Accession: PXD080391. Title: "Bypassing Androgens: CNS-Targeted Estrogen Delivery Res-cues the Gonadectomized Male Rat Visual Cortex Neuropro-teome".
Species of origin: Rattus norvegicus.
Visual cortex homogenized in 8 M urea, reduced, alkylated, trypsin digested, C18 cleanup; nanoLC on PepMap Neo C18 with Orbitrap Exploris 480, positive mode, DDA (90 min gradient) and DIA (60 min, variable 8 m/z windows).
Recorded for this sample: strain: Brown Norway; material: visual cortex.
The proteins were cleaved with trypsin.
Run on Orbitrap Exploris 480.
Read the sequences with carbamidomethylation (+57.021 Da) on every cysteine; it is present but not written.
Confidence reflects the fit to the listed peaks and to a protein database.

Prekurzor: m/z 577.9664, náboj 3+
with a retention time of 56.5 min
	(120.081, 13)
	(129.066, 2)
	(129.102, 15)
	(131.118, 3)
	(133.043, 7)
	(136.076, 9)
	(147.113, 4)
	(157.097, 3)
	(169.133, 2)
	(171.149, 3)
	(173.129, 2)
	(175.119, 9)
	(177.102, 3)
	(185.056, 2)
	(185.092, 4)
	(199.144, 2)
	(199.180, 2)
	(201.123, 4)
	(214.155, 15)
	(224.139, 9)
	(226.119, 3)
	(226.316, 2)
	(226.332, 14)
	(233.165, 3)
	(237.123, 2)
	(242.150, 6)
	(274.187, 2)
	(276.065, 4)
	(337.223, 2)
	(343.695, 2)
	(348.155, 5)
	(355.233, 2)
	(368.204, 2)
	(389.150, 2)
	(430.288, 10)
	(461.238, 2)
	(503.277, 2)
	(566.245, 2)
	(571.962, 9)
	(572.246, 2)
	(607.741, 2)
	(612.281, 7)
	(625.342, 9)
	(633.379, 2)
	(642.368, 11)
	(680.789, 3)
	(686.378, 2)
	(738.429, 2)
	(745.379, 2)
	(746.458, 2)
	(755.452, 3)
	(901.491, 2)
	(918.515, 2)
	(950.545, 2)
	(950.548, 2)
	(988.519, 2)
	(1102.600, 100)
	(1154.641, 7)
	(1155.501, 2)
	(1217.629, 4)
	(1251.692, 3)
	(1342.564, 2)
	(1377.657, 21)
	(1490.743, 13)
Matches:
  QLICDPSYIPDRVR: 99%
Elemental formula: C75H122N22O23S | Calculated monoisotopic mass: 1730.8774 Da | Matched intensity: 71% | Bonds covered: 11 of 13 | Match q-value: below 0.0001 | Measured neutral mass: 1730.877 Da | Residues whose order the peaks leave open: Q1-L2, P10-D11
Peak identities:
| m/z | ion |
|---|---|
| 175.119 | y1 |
| 274.187 | y2 |
| 430.288 | y3 |
| 642.368 | y5 |
| 755.452 | y6 |
| 918.515 | y7 |
| 503.277 | y8(2+) |
| 1102.600 | y9 |
| 1217.629 | y10 |
| 1377.657 | y11 |
| 1490.743 | y12 |
| 242.150 | b2 |
| 355.233 | b3 |
| 625.342 | y5-NH3 |
| 738.429 | y6-NH3 |
| 901.491 | y7-NH3 |
| 988.519 | y8-NH3 |
| 224.139 | b2-H2O |
| 337.223 | b3-H2O |
| 612.281 | b5-H2O |
| 214.155 | a2 |
| 571.962 | prec-H2O(3+) |
| 157.097 | int PS-CO |
| 185.092 | int PS |
| 276.065 | int CD |
| 348.155 | int PSY |
| 389.150 | int ICD |
| 461.238 | int PSYI |
| 133.043 | imm C(cam) |
| 136.076 | imm Y |